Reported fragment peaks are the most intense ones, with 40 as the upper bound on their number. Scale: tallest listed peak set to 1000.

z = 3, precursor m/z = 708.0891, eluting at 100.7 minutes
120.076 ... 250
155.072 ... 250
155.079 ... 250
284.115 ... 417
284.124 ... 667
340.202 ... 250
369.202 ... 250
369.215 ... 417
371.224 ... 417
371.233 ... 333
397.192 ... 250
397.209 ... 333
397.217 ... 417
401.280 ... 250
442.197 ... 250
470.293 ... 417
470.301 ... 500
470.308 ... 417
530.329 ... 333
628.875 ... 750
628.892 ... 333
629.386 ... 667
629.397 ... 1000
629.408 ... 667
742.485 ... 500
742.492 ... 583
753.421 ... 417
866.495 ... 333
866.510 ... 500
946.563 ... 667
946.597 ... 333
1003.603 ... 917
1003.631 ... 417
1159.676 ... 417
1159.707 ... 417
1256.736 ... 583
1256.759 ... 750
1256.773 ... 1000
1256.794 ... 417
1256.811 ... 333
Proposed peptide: IVTGVPDAIPGVGGFIVELLR [99%]
PTMs: none; Chemical formula: C99H164N24O27; Calculated monoisotopic mass: 2121.2198 Da; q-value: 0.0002; Protein: Cytochrome b6 (petB, Q00471); Protein's organism: Chlamydomonas reinhardtii
Fragment matches: 401.28 y3; 530.33 y4; 629.40 y5; 742.49 y6; 946.56 y8; 1003.60 y9; 1159.68 y11; 1256.74 y12; 628.88 y12²⁺; 371.23 b4; 470.30 b5; 753.42 b8; 866.50 b9; 284.12 internal PDA; 397.21 internal PDAI

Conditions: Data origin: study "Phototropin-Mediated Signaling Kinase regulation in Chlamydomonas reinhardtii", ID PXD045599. Material from Chlamydomonas reinhardtii was analysed. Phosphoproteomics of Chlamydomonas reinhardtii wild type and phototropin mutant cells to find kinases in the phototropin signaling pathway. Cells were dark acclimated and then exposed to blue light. Protein digestion was performed with trypsin. Tandem mass spectra were obtained on TripleTOF 5600.